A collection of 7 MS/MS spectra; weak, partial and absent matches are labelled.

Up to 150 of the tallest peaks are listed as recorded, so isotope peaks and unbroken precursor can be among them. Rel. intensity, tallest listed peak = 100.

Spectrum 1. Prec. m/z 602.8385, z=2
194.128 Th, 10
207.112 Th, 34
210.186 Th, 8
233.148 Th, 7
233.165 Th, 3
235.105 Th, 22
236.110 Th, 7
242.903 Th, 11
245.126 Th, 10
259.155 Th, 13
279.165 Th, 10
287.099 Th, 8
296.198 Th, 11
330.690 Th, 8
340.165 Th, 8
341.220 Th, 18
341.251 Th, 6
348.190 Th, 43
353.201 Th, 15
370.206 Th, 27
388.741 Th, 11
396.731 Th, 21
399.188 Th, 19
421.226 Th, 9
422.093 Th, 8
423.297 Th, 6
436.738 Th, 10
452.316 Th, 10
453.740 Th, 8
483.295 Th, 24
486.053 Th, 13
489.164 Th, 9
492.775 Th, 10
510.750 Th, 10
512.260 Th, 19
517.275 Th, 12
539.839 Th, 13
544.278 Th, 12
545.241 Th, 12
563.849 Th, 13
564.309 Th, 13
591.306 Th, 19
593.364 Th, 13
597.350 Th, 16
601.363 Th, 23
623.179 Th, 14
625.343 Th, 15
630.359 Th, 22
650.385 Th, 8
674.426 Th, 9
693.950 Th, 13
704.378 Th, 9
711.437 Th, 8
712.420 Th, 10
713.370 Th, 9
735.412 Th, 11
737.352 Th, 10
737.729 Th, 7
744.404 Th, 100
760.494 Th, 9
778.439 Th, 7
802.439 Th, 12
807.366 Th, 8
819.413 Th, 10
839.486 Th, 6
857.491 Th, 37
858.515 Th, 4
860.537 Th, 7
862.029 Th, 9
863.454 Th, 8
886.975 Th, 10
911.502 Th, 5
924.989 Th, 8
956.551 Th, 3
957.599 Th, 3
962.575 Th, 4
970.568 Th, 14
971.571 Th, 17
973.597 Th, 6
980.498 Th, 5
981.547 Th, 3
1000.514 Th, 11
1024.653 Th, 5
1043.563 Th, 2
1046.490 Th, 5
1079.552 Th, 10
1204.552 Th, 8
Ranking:
#1 SFLINFIHTL, 99%
Error: -2.3 ppm; Share of listed intensity explained: 34%; Cleavages seen: 7 of 9; Precursor neutral mass: 1203.662 Da
Identified fragments: y6 at 744.404 | b3 at 348.190 | y7 at 857.491 | a2 at 207.112 | y3 at 370.206 | y4 at 483.295 | y5 at 630.359 | b2 at 235.105 | NFIH internal at 512.260 | y8 at 970.568 | b6-18 at 704.378 | y2 at 233.148 | b2 iso1 at 236.110 | y7-18 at 839.486

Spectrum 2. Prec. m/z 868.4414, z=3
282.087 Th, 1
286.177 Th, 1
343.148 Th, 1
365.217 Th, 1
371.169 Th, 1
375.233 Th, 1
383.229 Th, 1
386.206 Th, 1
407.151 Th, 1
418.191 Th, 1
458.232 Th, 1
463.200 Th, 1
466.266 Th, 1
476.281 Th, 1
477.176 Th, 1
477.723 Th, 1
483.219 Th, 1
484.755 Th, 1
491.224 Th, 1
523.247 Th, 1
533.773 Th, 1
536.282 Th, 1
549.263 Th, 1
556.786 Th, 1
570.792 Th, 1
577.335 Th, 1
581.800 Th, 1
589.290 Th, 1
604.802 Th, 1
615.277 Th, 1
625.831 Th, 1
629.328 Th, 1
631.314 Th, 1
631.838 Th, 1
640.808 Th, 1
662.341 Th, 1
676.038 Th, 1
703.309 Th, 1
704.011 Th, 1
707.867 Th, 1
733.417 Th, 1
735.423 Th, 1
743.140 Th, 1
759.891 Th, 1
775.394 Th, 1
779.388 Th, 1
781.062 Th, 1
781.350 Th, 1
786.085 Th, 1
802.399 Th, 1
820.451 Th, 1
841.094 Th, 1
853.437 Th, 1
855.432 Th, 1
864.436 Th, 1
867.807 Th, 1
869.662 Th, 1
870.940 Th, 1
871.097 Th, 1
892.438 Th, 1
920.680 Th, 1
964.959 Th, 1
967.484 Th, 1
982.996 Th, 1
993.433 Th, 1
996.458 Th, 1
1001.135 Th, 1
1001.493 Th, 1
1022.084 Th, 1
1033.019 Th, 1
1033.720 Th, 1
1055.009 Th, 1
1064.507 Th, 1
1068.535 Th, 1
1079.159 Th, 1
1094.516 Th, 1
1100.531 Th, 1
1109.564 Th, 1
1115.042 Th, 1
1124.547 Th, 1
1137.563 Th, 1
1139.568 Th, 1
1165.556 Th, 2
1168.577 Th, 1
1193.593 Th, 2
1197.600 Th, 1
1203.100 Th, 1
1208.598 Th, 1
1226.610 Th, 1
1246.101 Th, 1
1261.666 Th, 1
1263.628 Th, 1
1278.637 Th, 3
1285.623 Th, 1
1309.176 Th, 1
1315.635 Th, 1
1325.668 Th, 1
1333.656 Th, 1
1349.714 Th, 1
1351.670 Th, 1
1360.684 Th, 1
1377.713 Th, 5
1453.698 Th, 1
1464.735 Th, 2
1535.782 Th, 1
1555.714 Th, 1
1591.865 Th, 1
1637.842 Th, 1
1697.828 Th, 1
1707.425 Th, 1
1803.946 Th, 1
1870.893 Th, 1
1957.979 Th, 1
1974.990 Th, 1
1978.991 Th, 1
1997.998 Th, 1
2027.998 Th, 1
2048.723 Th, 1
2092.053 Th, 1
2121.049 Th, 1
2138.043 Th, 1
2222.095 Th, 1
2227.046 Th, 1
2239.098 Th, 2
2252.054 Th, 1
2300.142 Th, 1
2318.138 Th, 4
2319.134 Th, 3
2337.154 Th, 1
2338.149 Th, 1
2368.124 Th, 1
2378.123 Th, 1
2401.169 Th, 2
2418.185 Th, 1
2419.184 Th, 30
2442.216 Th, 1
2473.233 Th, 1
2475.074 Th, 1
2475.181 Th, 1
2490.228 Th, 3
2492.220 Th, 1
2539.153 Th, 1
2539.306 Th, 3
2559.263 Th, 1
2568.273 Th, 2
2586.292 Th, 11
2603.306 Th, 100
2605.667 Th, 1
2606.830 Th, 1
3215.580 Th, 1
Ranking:
#1 LATPT[Dehydrated]YGDLNHLVSATM[Oxidation]SGVTTSLR, 15%
#2 LAT[Dehydrated]PTYGDLNHLVSATM[Oxidation]SGVTTSLR, 15%
#3 LATPTYGD[Dehydrated]LNHLVSATM[Oxidation]SGVTTSLR, 5%
#4 something else, 65%
The doubt is over which residue is modified.
Precursor neutral mass: 2602.302 Da
Identified fragments (best match): precursor at 2603.306 | y23 at 2419.184 | b13 at 1377.713 | y22 at 2318.138 | b12 at 1278.637 | y22 iso1 at 2319.134 | y24 at 2490.228 | y23-18 at 2401.169 | b11 at 1165.556 | b14 at 1464.735 | y8 at 820.451 | y9 at 967.484 | y10 at 1068.535 | y5 at 577.335 | y20 at 2138.043 | a11 at 1137.563 | b15 at 1535.782 | y12 at 1226.610 | y19-17 at 1957.979 | b15-17^2 at 759.891 | b18 at 1870.893 | b17^2 at 892.438 | b22^2 at 1115.042 | y12-18^2 at 604.802 | b6 at 629.328 | y19 at 1974.990 | y11 at 1139.568 | y7 at 733.417 | b5 at 466.266 | y3 at 375.233 | y22-18 at 2300.142 | y4 at 476.281 | b13-17 at 1360.684 | y12-18 at 1208.598 | b4-18 at 365.217 | b12-17^2 at 631.314 | y13 at 1325.668 | b21^2 at 1064.507 | b3 at 286.177 | b4 at 383.229 | a13 at 1349.714 | y13-64 at 1261.666

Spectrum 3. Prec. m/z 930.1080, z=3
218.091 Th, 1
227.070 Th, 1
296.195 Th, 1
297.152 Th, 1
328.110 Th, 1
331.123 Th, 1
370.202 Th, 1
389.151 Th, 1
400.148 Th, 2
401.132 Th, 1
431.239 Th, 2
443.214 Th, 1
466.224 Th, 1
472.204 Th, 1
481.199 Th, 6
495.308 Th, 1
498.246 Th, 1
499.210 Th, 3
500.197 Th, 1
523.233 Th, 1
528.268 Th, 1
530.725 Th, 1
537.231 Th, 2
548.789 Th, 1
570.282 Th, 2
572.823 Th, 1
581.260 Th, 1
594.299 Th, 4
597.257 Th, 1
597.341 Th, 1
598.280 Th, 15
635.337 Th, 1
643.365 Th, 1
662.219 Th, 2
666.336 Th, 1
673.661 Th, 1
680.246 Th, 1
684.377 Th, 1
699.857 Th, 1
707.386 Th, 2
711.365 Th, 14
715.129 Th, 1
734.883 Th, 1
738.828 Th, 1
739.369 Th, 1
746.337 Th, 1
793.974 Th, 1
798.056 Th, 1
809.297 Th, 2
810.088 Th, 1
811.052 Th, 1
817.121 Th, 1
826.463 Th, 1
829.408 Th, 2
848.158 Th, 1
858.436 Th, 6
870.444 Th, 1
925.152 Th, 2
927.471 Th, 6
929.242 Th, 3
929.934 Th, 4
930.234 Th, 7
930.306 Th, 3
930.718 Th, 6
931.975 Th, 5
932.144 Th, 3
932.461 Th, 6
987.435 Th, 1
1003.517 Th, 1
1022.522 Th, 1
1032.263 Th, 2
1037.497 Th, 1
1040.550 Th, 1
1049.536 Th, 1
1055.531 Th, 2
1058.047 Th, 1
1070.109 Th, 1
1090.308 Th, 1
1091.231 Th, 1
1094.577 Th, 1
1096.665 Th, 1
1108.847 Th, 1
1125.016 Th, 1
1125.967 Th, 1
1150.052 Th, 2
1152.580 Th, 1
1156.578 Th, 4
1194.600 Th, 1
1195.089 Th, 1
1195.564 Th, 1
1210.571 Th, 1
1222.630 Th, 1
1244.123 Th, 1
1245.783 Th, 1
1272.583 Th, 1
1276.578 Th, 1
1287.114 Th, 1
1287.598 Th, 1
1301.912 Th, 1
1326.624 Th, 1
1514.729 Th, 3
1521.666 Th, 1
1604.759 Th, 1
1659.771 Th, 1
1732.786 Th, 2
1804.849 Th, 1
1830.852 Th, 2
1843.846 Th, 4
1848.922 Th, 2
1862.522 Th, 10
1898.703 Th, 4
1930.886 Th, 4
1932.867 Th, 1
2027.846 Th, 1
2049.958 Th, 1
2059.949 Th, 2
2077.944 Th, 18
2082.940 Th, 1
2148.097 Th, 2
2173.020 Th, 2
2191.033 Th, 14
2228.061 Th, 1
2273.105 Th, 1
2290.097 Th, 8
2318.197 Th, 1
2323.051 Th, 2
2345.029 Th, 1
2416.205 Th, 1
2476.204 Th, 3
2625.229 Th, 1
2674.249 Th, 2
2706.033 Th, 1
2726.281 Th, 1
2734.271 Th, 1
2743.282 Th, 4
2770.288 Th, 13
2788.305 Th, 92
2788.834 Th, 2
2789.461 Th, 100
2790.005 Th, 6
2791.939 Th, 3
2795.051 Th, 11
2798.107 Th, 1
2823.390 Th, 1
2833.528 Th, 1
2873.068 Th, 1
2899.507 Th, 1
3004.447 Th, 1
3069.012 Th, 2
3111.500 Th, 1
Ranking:
#1 NTDS[Dehydrated]VVIFSGEGSDELTQGYIYFHK, 40%
#2 NTD[Dehydrated]SVVIFSGEGSDELTQGYIYFHK, 40%
#3 NT[Dehydrated]DSVVIFSGEGSDELTQGYIYFHK, 10%
The doubt is over which residue is modified.
Source protein: Asparagine synthetase [glutamine-hydrolyzing] (Asns, Q61024); Precursor neutral mass: 2787.302 Da
Identified fragments (best match): precursor at 2788.305 | y18 at 2077.944 | b6 at 598.280 | y19 at 2191.033 | b7 at 711.365 | y20 at 2290.097 | b5-18 at 481.199 | y7 at 927.471 | b8 at 858.436 | y9 at 1156.578 | y17 at 1930.886 | y4 at 594.299 | y16 at 1843.846 | b5 at 499.210 | b4 at 400.148 | y3 at 431.239 | y9-17^2 at 570.282 | y14^2 at 829.408 | y19-18 at 2173.020 | y8 at 1055.531 | y5 at 707.386 | y24 at 2674.249 | y18-18 at 2059.949 | y8^2 at 528.268 | y10^2 at 635.337 | y6 at 870.444 | y11^2 at 699.857 | y23^2 at 1287.114 | b6-17 at 581.260 | y20-17 at 2273.105 | b3 at 331.123

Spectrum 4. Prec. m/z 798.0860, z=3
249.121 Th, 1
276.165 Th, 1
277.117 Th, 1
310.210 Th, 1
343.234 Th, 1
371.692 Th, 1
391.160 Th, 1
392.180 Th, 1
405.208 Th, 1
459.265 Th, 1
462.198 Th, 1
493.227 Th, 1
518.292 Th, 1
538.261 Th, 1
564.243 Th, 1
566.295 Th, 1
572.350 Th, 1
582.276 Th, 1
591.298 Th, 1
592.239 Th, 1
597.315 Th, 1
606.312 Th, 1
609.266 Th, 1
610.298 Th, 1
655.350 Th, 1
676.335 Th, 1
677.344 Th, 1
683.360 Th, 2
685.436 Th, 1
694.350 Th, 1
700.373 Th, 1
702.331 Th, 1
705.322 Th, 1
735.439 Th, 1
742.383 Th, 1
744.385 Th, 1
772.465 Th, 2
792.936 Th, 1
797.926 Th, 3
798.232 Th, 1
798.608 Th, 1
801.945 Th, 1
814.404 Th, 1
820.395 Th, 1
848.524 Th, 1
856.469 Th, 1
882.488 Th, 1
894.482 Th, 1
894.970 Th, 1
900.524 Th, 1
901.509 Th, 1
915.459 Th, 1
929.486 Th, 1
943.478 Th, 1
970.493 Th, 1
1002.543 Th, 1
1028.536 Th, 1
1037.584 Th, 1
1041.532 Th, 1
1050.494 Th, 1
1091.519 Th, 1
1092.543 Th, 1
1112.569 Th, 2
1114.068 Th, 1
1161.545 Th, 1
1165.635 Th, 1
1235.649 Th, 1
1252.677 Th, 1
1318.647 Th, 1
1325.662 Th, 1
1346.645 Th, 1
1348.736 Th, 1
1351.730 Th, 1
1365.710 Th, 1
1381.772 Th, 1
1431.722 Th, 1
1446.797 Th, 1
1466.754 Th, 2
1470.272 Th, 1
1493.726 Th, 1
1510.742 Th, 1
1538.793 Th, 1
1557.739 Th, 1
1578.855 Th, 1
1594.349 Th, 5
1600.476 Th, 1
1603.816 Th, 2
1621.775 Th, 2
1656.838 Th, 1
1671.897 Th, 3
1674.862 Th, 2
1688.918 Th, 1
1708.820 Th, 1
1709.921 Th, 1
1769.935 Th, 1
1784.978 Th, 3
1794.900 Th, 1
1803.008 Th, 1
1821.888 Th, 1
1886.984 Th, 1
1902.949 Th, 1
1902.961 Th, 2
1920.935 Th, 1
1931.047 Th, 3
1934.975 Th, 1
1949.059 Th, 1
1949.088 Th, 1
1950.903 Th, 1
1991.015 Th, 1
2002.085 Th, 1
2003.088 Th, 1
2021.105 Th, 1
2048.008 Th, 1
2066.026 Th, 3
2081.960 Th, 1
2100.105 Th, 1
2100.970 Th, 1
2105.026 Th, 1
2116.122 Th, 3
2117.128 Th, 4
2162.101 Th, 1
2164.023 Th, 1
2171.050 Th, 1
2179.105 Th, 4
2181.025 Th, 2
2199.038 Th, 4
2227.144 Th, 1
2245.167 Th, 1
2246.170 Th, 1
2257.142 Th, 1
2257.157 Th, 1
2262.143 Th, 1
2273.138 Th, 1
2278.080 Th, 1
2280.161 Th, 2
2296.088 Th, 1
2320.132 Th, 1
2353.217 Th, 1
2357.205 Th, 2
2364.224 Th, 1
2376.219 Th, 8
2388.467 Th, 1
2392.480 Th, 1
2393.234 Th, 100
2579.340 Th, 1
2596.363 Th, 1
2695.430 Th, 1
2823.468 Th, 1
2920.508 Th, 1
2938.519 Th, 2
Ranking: not identified
Precursor neutral mass: 2391.236 Da

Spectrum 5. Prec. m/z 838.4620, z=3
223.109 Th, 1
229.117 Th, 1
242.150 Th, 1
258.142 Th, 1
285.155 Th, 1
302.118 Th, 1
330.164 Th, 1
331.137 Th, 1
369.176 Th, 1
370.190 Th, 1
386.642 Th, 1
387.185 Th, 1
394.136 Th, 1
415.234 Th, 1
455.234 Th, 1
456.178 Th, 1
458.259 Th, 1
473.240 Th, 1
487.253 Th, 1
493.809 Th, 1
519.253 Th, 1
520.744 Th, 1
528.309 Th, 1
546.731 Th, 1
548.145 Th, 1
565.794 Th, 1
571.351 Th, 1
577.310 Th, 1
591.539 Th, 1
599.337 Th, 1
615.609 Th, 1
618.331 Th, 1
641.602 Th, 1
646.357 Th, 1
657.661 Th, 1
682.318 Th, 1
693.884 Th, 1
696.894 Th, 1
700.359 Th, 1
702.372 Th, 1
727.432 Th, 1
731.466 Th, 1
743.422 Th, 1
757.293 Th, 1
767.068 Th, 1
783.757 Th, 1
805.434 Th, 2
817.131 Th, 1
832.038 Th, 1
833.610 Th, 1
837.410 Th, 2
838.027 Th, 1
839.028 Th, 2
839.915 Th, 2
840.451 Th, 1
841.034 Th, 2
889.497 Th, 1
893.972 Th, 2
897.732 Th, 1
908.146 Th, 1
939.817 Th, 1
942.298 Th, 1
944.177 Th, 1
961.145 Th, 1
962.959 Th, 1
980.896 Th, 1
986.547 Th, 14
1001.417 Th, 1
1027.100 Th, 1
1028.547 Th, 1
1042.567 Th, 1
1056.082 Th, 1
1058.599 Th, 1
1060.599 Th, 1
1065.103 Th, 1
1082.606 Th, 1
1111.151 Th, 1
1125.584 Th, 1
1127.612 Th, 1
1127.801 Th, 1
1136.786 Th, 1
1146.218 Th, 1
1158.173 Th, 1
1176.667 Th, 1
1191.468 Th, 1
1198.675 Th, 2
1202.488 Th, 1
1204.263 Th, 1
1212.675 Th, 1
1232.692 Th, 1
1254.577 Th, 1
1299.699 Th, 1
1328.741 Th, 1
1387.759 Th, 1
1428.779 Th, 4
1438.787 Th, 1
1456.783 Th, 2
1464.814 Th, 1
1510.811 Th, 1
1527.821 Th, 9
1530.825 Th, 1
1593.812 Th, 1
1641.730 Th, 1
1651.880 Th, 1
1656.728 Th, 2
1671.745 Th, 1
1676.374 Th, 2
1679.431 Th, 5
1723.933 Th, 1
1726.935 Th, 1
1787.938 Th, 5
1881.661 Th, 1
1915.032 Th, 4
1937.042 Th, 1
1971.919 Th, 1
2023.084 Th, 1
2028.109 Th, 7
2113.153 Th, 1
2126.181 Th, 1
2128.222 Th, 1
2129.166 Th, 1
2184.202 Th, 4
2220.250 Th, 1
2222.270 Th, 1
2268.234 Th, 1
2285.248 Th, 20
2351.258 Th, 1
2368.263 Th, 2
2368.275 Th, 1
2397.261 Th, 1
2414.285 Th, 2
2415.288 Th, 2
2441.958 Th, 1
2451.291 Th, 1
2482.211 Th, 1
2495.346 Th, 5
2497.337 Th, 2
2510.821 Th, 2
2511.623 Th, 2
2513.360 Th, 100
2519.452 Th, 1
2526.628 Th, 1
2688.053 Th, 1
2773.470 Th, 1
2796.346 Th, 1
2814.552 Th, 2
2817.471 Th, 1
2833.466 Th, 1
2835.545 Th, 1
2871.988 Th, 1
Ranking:
#1 VETGVLKPGM[Oxidation]VVT[Dehydrated]FAPVNVTTEVK, 20%
#2 VETGVLKP[Oxidation]GMVVT[Dehydrated]FAPVNVTTEVK, 15%
#3 something else, 65%
The doubt is over which residue is modified.
Precursor neutral mass: 2512.364 Da
Identified fragments (best match): precursor at 2513.360 | y22 at 2285.248 | y9 at 986.547 | b15 at 1527.821 | y19 at 2028.109 | y21 at 2184.202 | a14 at 1428.779 | y18 at 1915.032 | b14 at 1456.783 | y23 iso1 at 2415.288 | y17^2 at 893.972 | y23 at 2414.285 | y23^3 at 805.434 | b19 at 1937.042 | precursor-64^3 at 817.131 | y4-18 at 458.259 | b6 at 599.337 | y8 at 889.497 | b11 at 1127.612 | b3 at 330.164 | y14^2 at 743.422 | b7 at 727.432 | b2 at 229.117 | b17 at 1723.933 | b10 at 1028.547 | y22-17 at 2268.234 | b4-18 at 369.176 | y13^2 at 693.884 | b13-18^2 at 646.357 | y23-17 at 2397.261 | PGM[Oxidation] internal at 302.118 | b4 at 387.185 | b22-18^2 at 1125.584 | FAPV internal at 415.234 | TGV internal at 258.142

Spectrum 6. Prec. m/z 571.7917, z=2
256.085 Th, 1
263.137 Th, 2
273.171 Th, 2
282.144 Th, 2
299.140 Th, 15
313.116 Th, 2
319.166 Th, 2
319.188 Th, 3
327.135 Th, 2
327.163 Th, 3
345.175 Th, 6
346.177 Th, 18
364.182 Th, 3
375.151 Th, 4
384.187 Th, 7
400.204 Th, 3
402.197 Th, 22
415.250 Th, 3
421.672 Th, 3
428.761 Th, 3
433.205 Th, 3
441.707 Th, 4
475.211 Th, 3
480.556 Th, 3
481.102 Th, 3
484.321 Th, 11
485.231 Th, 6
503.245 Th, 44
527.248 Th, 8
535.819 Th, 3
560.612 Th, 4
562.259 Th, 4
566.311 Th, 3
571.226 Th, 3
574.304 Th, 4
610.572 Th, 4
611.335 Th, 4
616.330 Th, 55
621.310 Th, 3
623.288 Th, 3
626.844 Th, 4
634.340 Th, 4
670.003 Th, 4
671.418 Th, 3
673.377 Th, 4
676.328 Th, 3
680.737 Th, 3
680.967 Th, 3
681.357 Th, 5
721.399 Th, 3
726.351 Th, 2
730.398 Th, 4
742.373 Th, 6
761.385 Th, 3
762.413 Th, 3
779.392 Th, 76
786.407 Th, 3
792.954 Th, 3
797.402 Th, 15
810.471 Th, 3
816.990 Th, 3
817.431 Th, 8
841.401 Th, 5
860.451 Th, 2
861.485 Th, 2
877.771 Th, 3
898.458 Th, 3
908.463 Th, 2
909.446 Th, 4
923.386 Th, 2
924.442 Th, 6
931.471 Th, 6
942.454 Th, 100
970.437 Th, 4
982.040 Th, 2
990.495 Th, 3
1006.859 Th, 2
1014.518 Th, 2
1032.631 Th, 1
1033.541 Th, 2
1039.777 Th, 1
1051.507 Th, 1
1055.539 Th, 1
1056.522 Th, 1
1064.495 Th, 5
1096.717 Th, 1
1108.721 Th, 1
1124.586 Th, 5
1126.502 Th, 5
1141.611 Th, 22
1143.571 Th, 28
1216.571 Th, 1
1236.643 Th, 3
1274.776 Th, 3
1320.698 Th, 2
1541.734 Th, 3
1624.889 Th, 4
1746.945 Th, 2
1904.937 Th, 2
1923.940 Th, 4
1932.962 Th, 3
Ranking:
#1 SIYYITGES[Dehydrated]K, 60%
#2 SIYYITGE[Dehydrated]SK, 30%
The doubt is over which residue is modified.
Source protein: Heat shock protein HSP 90-beta (Hsp90ab1, P11499); Precursor neutral mass: 1141.569 Da
Identified fragments (best match): y8 at 942.454 | y7 at 779.392 | y6 at 616.330 | y5 at 503.245 | y4 at 402.197 | b3-18 at 346.177 | YY-28 internal at 299.140 | b4 at 527.248 | y4-18 at 384.187 | y3 at 345.175 | y5-18 at 485.231 | y8-18 at 924.442 | y3-18 at 327.163 | y7-18 at 761.385 | b3 at 364.182 | YY internal at 327.135 | y9 at 1055.539

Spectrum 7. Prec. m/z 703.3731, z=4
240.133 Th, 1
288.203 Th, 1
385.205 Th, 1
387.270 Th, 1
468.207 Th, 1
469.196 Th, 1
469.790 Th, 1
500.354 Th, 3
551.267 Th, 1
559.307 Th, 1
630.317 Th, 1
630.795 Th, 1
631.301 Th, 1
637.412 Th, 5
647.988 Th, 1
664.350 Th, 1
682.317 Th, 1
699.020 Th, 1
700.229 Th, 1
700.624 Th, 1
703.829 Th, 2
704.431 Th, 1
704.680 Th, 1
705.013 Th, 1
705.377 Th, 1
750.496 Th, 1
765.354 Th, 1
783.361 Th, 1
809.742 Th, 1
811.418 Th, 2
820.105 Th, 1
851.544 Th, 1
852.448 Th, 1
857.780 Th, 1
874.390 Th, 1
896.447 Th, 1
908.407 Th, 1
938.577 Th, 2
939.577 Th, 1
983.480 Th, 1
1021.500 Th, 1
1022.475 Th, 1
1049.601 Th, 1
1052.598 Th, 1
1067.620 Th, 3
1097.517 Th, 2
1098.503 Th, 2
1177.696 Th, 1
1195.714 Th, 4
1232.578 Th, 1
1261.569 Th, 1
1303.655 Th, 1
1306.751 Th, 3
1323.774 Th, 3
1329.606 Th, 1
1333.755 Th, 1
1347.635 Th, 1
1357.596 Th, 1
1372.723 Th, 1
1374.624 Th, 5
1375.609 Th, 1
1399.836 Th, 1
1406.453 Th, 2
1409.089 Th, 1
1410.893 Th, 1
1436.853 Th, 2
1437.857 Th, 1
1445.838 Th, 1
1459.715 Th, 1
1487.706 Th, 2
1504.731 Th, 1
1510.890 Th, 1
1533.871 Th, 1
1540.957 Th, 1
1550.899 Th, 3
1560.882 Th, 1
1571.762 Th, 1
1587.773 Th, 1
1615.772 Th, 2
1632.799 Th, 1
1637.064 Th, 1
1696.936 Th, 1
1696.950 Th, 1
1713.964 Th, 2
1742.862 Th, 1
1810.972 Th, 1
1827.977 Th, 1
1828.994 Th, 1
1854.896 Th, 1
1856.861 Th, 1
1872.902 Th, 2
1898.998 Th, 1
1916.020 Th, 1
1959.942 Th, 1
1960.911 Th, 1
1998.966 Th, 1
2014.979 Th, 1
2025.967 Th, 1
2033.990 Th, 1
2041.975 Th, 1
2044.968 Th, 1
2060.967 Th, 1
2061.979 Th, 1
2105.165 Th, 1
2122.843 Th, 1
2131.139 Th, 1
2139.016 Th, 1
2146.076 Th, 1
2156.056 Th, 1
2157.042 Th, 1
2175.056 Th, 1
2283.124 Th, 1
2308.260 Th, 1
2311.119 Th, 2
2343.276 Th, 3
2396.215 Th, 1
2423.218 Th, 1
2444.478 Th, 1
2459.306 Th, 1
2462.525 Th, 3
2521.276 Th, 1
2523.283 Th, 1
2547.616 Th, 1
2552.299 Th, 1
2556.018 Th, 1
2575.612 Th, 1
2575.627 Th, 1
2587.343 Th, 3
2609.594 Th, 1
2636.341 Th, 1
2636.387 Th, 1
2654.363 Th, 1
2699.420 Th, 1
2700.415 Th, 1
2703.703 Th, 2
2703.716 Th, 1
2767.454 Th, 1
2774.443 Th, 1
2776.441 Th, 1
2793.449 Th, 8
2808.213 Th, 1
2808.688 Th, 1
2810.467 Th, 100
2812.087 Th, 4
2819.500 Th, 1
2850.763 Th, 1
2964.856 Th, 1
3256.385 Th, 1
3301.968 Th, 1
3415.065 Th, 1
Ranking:
#1 QLEDGRTLS[Dehydrated]DYNIQKESTLHLVLR, 40%
#2 QLEDGRTLSD[Dehydrated]YNIQKESTLHLVLR, 25%
#3 QLEDGRT[Dehydrated]LSDYNIQKESTLHLVLR, 10%
#4 QLED[Dehydrated]GRTLSDYNIQKESTLHLVLR, 5%
#5 something else, 20%
The doubt is over which residue is modified.
Precursor neutral mass: 2809.463 Da
Identified fragments (best match): precursor at 2810.467 | b12 at 1374.624 | y5 at 637.412 | y10 at 1195.714 | y4 at 500.354 | y11-17 at 1306.751 | y13 at 1550.899 | y9 at 1067.620 | y11 at 1323.774 | b14 at 1615.772 | b20 at 2311.119 | y14 at 1713.964 | b16 at 1872.902 | y8 at 938.577 | b10 at 1097.517 | b13 at 1487.706 | y12 at 1436.853 | y7 at 851.544 | y6 at 750.496 | b8-17 at 896.447 | b7-17 at 783.361 | y3 at 387.270 | a20 at 2283.124 | b17 at 1959.942 | b19-17 at 2157.042 | b11^2 iso1 at 631.301 | b6-17 at 682.317 | b16-18 at 1854.896 | y13-17 at 1533.871 | b11^2 at 630.795 | y12 iso1 at 1437.857 | b18 iso1 at 2061.979 | a14 at 1587.773 | b4-18 at 468.207 | b4-17 at 469.196 | b23 at 2636.341 | y8 iso1 at 939.577 | y22-17 at 2552.299 | a13 at 1459.715 | b22 at 2523.283 | b19-18 at 2156.056 | y14-17 at 1696.936 | y8^2 at 469.790 | b12-17 at 1357.596 | b18 at 2060.967 | y10-18 at 1177.696 | y2 at 288.203 | b18-17^2 at 1022.475 | y9-18 at 1049.601 | y15-18 at 1810.972

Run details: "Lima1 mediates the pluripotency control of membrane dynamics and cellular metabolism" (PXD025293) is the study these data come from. Sample source (organism): Mus musculus. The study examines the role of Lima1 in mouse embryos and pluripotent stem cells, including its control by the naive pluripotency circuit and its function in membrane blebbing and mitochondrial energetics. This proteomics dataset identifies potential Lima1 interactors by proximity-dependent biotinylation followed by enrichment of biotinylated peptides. Proximity-biotinylated lysates (1 mg) digested with LysC/trypsin; biotinylated peptides enriched with anti-biotin antibody beads; C18 Stage tips; nanoElute C18 90 min gradient; timsTOF Pro positive mode PASEF. Proteins were cut into peptides with trypsin. Instrument = timsTOF Pro. Peaks come from MaxQuant's processed lists, in which most multiply charged fragments are given as 1+.